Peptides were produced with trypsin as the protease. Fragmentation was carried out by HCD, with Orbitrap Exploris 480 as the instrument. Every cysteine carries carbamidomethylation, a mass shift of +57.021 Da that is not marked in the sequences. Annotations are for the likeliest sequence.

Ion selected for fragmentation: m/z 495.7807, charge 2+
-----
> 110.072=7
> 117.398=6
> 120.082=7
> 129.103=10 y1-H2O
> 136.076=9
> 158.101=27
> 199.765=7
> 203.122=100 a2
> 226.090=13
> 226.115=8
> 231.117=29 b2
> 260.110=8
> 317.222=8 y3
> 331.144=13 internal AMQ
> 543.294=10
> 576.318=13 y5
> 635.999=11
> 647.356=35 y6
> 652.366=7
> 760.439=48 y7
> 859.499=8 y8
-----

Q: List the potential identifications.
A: {"MVLAMQVAK": "99%"}

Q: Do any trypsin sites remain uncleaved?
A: Zero missed sites.

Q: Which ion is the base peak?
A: m/z 203.122: a2, the first 2 residues (MV), charge 1+, minus CO.

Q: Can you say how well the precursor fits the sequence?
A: The deviation from the calculated m/z of 495.7774 is +6.7 ppm.

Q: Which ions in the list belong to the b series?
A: b2.